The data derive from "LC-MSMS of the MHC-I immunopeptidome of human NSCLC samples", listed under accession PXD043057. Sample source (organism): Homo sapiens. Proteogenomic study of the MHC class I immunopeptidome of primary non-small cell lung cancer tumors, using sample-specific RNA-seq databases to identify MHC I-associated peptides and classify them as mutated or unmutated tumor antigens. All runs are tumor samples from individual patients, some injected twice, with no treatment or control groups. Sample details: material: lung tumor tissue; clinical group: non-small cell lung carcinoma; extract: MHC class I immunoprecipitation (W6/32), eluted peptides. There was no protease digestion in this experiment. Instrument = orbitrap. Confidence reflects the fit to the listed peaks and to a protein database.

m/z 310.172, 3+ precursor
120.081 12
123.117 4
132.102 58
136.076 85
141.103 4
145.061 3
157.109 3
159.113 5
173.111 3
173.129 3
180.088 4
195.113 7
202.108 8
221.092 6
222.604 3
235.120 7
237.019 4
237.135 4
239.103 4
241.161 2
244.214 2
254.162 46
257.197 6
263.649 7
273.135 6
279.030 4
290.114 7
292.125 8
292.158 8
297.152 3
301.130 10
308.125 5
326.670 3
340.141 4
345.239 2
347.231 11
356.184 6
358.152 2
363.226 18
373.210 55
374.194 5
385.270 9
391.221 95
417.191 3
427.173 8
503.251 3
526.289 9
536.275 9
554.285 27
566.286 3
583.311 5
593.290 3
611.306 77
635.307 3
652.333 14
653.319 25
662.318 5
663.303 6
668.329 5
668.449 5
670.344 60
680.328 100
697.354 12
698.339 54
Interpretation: RPHYGSVL, probability 99%
Molecular formula: C42H65N13O11
Calculated monoisotopic mass: 927.4926 Da
Intensity explained: 77%
Cleavages seen: 6 of 7
Source protein: Ras GTPase-activating-like protein IQGAP1 (IQGAP1, P46940)
Measured neutral mass: 927.494 Da
Fragment annotation:
132.102,y(1)
136.076,immonium Y
145.061,int GS
221.092,int YG
235.120,int PH
237.135,b(2)-NH3
254.162,b(2)
273.135,int HY-CO
290.114,int YGS-H2O
297.152,b(5)-H2O^2
301.130,int HY
308.125,int YGS
358.152,int HYG
363.226,a(3)
373.210,b(3)-H2O
374.194,b(3)-NH3
391.221,b(3)
526.289,a(4)
536.275,b(4)-H2O
554.285,b(4)
583.311,a(5)
593.290,b(5)-H2O
611.306,b(5)
670.344,a(6)
680.328,b(6)-H2O
698.339,b(6)